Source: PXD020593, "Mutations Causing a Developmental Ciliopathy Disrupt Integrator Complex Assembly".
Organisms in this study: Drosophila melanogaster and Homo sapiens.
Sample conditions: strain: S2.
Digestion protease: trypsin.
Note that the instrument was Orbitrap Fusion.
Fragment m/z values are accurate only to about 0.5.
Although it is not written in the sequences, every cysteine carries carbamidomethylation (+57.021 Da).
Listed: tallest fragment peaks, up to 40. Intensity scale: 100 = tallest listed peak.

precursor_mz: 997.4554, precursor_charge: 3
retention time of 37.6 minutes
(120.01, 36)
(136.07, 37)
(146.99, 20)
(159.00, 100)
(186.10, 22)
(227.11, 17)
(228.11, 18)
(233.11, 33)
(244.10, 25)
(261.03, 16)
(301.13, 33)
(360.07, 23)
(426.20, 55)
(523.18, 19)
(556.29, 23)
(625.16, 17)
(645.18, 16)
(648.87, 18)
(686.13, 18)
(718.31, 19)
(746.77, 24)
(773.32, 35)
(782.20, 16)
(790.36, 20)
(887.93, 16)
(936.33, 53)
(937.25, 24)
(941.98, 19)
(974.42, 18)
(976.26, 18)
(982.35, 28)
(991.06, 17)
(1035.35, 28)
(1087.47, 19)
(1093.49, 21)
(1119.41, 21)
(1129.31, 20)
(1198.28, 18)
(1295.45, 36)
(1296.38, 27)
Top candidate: GSNECGIEEYVLASWPYVYSYYNVK
Certainty: probable, 90%
Modified residues: only the fixed ones
Monoisotopic mass: 2989.3480 Da
Share of listed intensity explained: 47%
Bonds covered: 9 of 24
Source protein: RE01730p (Swim, Q7JWQ7)
Residues: 405-429
Neutral mass: 2989.344 Da
Assignments:
ion	m/z
Y immonium	136.07
y1	146.99
W immonium	159.00
y2-H2O	228.11
y3 or a4	360.07
y4	523.18
y5	686.13
b7	718.31
y6	773.32
b16-H2O^2	887.93
y7	936.33
y7 M+1	937.25
b9	976.26
y8	1035.35
y10	1295.45
y10 M+1	1296.38